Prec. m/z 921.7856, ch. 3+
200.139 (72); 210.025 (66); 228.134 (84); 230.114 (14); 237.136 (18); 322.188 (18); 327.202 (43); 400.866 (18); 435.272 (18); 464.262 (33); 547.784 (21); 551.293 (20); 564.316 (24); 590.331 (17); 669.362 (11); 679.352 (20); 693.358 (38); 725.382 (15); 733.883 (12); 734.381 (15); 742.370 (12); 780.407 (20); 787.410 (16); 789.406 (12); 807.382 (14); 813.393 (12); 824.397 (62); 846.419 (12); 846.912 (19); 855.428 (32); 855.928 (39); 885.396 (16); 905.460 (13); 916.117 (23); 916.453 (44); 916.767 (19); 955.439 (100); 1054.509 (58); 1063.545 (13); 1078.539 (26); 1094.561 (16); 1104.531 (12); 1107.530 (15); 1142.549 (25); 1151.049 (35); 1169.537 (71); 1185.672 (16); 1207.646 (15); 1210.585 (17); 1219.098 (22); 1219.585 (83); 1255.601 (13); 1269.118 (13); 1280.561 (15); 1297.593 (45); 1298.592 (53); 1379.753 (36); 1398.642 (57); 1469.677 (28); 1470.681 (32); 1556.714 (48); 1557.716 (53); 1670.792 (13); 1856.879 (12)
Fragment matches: 200.14: a2; 228.13: b2; 230.11: internal-TQ; 237.14: internal-VH; 322.19: y2; 327.20: b3; 435.27: y3; 464.26: b4; 547.78: b11 2+; 551.29: b5; 564.32: y4; 679.35: b7; 693.36: y5; 733.88: b15 2+; 734.38: b15 2+ iso1; 780.41: b8; 789.41: b16-NH3 2+; 824.40: y6; 846.42: b17-H2O 2+; 846.91: b17-NH3 2+; 855.43: b17 2+; 855.93: b17 2+ iso1; 916.12: prec-NH3 3+; 916.45: prec-NH3 3+ iso1; 955.44: y7; 1054.51: y8; 1094.56: b11; 1169.54: y9; 1207.65: b12; 1280.56: y10-NH3; 1297.59: y10; 1298.59: y10 iso1; 1398.64: y11; 1469.68: y12; 1470.68: y12 iso1; 1556.71: y13; 1557.72: y13 iso1
Top candidate: NLVHSGATKGEISATQDVMMEEIFR (99%)
Modified residues: none
Chemical formula: C117H191N33O40S2
Theoretical neutral mass: 2762.3368 Da
Taxon: Homo sapiens

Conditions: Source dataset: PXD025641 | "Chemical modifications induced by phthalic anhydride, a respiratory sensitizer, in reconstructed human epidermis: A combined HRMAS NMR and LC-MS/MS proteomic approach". Organism: Homo sapiens. Recorded for this sample: material: reconstructed human epidermis. Enzyme used for proteolysis: trypsin. Mass spectrometer: Q Exactive HF.